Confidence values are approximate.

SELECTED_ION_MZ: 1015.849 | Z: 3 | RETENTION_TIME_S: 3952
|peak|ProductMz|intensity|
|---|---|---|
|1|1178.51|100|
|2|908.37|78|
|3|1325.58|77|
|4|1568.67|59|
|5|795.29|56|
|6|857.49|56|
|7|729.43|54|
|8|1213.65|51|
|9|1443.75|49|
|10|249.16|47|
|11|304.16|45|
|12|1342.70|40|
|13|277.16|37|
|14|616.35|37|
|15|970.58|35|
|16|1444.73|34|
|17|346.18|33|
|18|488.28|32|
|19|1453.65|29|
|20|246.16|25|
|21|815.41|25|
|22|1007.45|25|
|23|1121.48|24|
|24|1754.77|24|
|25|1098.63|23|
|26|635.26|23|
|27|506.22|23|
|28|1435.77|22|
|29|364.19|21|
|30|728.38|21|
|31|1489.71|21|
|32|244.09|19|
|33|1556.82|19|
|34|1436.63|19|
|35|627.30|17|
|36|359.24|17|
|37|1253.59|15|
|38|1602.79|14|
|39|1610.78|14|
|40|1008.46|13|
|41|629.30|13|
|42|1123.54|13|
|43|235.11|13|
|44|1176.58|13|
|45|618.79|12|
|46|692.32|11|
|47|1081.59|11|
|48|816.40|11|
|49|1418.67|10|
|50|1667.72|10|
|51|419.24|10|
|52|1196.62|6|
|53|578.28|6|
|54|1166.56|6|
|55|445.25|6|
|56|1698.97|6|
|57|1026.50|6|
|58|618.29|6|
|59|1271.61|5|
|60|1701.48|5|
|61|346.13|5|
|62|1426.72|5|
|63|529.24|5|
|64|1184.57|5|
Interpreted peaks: y2 +AR (246.16); y3 +L (359.24); y4 +E (488.28); y5 +Q (616.35); y6 +L (729.43); y7 +Q (857.49); y8 +L (970.58); y9 +Q (1098.63); y10 +D (1213.65); y11 +E (1342.70); y12 +T (1443.75); y13 +L (1556.82); b2 +YA (235.11); b6 (629.30); b7 +V (728.38); b8 +S (815.41); b10 +PN (1026.50); b12 +GT (1184.57); b13 +S (1271.61); b14 +F (1418.67); b15 +A (1489.71); b16 +L (1602.79); y9-NH3 (1081.59); y10-NH3 (1196.62); y12-NH3 (1426.72); b12-H2O (1166.56); b13-H2O (1253.59); b13-H2O++ (627.30); internal DQ (244.09)
Shortlist:
1. YAAVSHVSPNGTSFALTEDQLQLQELAR, 99%
Modified residues: none
Formula: C133H209N37O45
Theoretical neutral mass: 3044.5203 Da
Matched intensity: 41%
Bond coverage: 20 of 27
Protein: Medium-chain specific acyl-CoA dehydrogenase, mitochondrial (Mcad, Q9VSA3)
Residues: 22-49
Species: Drosophila melanogaster
Precursor neutral mass: 3044.525 Da
Cleavage: one end was not made by the enzyme

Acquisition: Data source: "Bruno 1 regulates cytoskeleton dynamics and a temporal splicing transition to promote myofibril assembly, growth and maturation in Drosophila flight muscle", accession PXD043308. Species sampled: Drosophila melanogaster. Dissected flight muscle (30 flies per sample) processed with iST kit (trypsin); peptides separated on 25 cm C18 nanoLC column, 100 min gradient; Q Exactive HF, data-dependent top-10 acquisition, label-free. Experimental condition: material: flight muscle. The protease used was trypsin. Fragmentation by HCD; spectra measured on Q Exactive HF.